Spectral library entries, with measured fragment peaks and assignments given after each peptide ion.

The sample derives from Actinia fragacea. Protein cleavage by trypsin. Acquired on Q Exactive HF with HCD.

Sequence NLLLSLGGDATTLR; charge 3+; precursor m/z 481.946
102.055	10	?
115.051	8	GG internal
116.071	7	?
120.081	100	?
129.103	13	?
130.086	10	?
132.102	23	?
136.076	11	?
143.118	29	LG-CO internal
147.113	21	?
155.118	12	?
158.092	8	y1-NH3+
159.077	10	?
166.086	69	?
171.113	13	LG internal
173.056	12	GD internal
173.129	31	LS-CO internal
175.119	30	y1+
183.113	40	LS-H2O internal
183.149	9	?
199.181	20	LL-CO internal
200.139	88	a2+
201.124	16	LS internal
203.103	8	TT internal
210.011	12	?
210.023	21	?
211.145	9	?
215.139	8	TL internal
227.176	16	LL internal
228.135	54	b2+
230.077	18	GGD internal
244.166	12	?
256.202	19	?
263.161	7	?
288.203	14	y2+
296.197	18	LLS-H2O internal
297.156	11	?
303.789	8	?
314.207	12	LLS internal
324.228	7	?
341.218	55	b3+
349.207	10	?
389.250	52	y3+
410.239	18	?
454.304	10	b4+
488.286	9	?
490.298	84	y4+
516.281	12	?
523.324	15	b5-H2O+
541.332	15	b5+
543.324	10	y5-H2O+
561.335	53	y5+
567.388	8	?
587.354	9	?
676.363	24	y6+
680.469	9	?
698.386	10	?
715.376	10	y7-H2O+
718.372	12	?
733.384	26	y7+
772.397	25	y8-H2O+
790.404	58	y8+
804.462	9	?
990.521	21	y10+
Conf.: 99%

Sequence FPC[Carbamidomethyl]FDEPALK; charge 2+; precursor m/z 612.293
101.072	5	?
102.056	4	immonium E
104.053	8	?
110.072	5	?
115.087	8	?
120.081	70	immonium F
129.103	31	y1-H2O+
130.087	24	y1-NH3+
132.102	4	?
133.043	13	immonium C(cam)
136.076	11	?
143.118	5	?
147.113	43	y1+
155.082	7	?
157.134	5	?
159.092	4	?
159.113	5	?
169.097	7	PA internal
173.129	4	?
175.119	4	?
197.129	5	?
201.124	4	?
203.140	3	?
215.139	11	?
217.134	31	a2+
230.096	18	PC[Carbamidomethyl]-CO internal
242.187	3	y2-H2O+
243.134	4	?
245.129	15	b2+
258.091	31	PC[Carbamidomethyl] internal
260.197	21	y2+
280.112	10	C[Carbamidomethyl]F-CO internal
282.181	7	PAL internal
308.107	4	C[Carbamidomethyl]F internal
314.150	4	?
325.188	3	?
331.234	4	y3+
357.251	5	?
405.159	18	b3+
423.134	7	C[Carbamidomethyl]FD internal
428.287	59	y4+
455.192	7	?
490.232	8	y8++
520.186	17	PC[Carbamidomethyl]FD internal
538.758	100	y9++
539.318	11	y5-H2O+
552.175	8	C[Carbamidomethyl]FDE internal
557.329	19	y5+
649.230	19	PC[Carbamidomethyl]FDE internal
667.255	4	b5+
672.356	25	y6+
688.362	4	?
693.392	4	?
787.413	10	?
796.297	14	b6+
817.318	11	?
819.425	49	y7+
833.348	4	?
872.425	4	?
930.407	5	?
962.440	6	?
964.383	6	b8+
979.455	69	y8+
1076.511	14	y9+
Conf.: 99%

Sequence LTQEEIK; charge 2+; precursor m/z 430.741
101.072	17	immonium Q
102.056	21	immonium E
125.108	12	?
126.055	15	?
129.103	28	y1-H2O+
130.087	18	y1-NH3+
133.061	13	?
142.123	34	?
143.118	8	?
147.113	37	y1+
152.107	19	?
169.134	11	?
171.077	12	?
171.114	6	?
173.093	8	?
175.119	24	?
181.061	8	?
183.113	10	?
187.145	61	a2+
197.129	8	b2-H2O+
199.072	12	?
200.140	6	?
201.087	8	?
215.140	26	b2+
230.114	20	TQ internal
240.099	6	QE-H2O internal
241.082	8	EE-H2O internal
244.093	19	?
258.109	9	QE internal
259.093	11	EE internal
260.197	35	y2+
265.675	8	?
303.215	12	?
314.098	8	?
314.668	7	y5-H2O++
321.191	12	?
330.196	8	?
331.125	11	?
335.158	6	?
359.156	11	TQE internal
365.714	35	?
369.141	15	QEE-H2O internal
370.125	10	?
371.229	13	y3-H2O+
387.152	21	QEE internal
389.240	11	y3+
415.249	6	?
416.298	8	?
470.765	15	?
482.226	8	?
488.199	23	TQEE internal
500.272	8	y4-H2O+
513.317	7	?
518.283	29	y4+
530.342	28	?
628.331	25	y5-H2O+
629.315	39	y5-NH3+
646.341	48	y5+
659.384	20	?
729.377	8	y6-H2O+
730.423	29	?
747.389	100	y6+
757.373	13	?
829.491	7	?
Conf.: 99%

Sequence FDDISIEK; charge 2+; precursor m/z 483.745
101.072	4	?
102.056	3	immonium E
103.055	2	?
110.072	3	?
120.081	100	immonium F
129.103	14	y1-H2O+
130.066	2	?
130.087	5	y1-NH3+
136.076	3	?
147.113	13	y1+
159.092	3	?
173.129	10	IS-CO internal
183.114	2	IS-H2O internal
185.165	9	?
187.072	2	?
191.118	3	?
201.124	11	IS internal
209.987	3	?
213.087	2	?
213.160	2	?
217.098	7	?
218.151	2	?
219.150	14	?
226.155	8	?
229.119	4	DI internal
235.108	12	a2+
240.135	3	?
244.166	33	?
258.145	7	y2-H2O+
263.103	7	b2+
270.124	3	?
276.155	7	y2+
298.140	3	DIS-H2O internal
300.192	3	?
316.150	4	DIS internal
321.229	4	?
339.240	8	?
341.146	4	?
355.198	10	?
373.209	2	?
378.130	6	b3+
389.240	3	y3+
404.230	2	?
411.225	2	?
413.168	6	?
431.178	3	DDIS internal
472.277	8	?
476.272	11	y4+
526.251	2	?
551.320	9	?
568.346	7	?
585.361	4	?
589.356	6	y5+
653.315	3	?
662.352	2	?
672.393	16	?
679.378	17	?
704.383	12	y6+
719.336	10	?
752.392	3	?
753.396	6	?
771.461	2	?
778.447	2	?
819.410	18	y7+
Conf.: 99%